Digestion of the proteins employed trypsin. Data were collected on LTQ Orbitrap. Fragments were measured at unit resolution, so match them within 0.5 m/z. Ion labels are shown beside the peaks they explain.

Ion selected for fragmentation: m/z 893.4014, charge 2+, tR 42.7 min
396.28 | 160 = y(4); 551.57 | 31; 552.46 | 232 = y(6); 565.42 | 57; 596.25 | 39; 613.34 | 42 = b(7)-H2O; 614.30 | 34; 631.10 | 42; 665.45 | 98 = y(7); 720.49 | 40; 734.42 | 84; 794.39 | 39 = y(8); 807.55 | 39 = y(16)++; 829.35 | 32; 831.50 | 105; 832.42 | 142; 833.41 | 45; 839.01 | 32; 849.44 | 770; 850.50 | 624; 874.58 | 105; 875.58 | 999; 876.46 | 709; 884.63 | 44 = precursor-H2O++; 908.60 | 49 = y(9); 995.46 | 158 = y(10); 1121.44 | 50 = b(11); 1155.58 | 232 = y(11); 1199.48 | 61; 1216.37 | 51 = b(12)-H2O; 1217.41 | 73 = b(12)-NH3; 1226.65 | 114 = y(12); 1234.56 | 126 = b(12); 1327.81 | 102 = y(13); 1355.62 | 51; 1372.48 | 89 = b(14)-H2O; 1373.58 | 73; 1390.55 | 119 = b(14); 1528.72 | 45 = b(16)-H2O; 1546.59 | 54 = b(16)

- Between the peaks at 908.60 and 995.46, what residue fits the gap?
  The gap amounts to 86.86; the matching residue is serine (S) at residue mass 87.03.

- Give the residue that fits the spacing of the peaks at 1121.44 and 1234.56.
  A residue mass of 113.08, that of leucine or isoleucine (L/I), matches the observed gap of 113.12.

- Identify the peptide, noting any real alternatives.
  {"GDNGDTAC(+57.02)SNEIGVGVSK(+6.02)": "almost certain, 99%"}

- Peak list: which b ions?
  b11, b12, b14 and b16.

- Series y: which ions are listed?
  y4, y6, y7, y8, y9, y10, y11, y12, y13 and y16.

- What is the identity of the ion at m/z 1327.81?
  For m/z 1327.81, the assignment is y(13): the last 13 residues (TACSNEIGVGVSK), charge 1+.